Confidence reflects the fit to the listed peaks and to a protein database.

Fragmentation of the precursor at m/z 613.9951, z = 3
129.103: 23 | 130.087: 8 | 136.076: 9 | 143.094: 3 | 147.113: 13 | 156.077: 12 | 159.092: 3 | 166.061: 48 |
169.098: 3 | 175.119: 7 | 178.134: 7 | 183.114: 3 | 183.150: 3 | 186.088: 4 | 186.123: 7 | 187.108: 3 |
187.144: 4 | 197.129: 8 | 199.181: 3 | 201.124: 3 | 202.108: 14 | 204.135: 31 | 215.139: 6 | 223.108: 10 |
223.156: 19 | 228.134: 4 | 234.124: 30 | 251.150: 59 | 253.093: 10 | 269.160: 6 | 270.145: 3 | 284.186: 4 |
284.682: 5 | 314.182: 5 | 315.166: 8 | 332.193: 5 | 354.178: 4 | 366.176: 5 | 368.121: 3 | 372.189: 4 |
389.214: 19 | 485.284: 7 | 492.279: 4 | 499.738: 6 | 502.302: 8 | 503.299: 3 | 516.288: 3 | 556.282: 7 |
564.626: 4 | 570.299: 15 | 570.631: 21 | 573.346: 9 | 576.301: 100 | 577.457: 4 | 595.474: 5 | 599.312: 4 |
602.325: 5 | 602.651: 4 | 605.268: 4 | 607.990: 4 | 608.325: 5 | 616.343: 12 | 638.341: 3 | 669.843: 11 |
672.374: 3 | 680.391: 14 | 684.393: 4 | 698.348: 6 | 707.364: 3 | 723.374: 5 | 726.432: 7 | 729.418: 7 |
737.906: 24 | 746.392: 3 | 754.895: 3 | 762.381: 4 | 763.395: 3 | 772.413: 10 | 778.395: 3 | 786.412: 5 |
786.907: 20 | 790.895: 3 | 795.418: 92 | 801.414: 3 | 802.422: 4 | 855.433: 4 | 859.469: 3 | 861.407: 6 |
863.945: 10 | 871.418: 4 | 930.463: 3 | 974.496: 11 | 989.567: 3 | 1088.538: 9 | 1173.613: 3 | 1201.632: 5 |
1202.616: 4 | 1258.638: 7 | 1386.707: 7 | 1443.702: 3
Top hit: IHN[Deamidated]DVDRFLINLGQGK (very strong)
Mods: deamidation on N3 | Mass error: -0.2 ppm | Share of listed intensity explained: 59% | Bond coverage: 13 of 15 | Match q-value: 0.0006 | Protein's organism: Mus musculus | Stretches of unproven order: V5-D6, R7-F8
Peak identities: 147.113 [y1], 204.135 [y2], 332.193 [y3], 389.214 [y4], 502.302 [y5], 616.343 [y6], 729.418 [y7], 573.346 [y10++], 680.391 [y12++], 737.906 [y13++], 795.418 [y14++], 863.945 [y15++], 576.301 [y15+++], 251.150 [b2], 366.176 [b3], 499.738 [b8++], 556.282 [b9++], 669.843 [b11++], 754.895 [b13++], 129.103 [y1-H2O], 130.087 [y1-NH3], 186.123 [y2-H2O], 187.108 [y2-NH3], 314.182 [y3-H2O], 315.166 [y3-NH3], 372.189 [y4-NH3], 599.312 [y6-NH3], 786.412 [y14-H2O++], 786.907 [y14-NH3++], 855.433 [y15-NH3++], 746.392 [b13-NH3++], 223.156 [a2], 607.990 [precursor-H2O+++], 608.325 [precursor-NH3+++], 186.088 [internal GQ], 228.134 [internal IN], 253.093 [internal HN[Deamidated]], 368.121 [internal HN[Deamidated]D]

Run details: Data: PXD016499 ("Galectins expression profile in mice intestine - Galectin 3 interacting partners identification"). organism=Mus musculus. Digested with trypsin. Peptide fragmentation: HCD.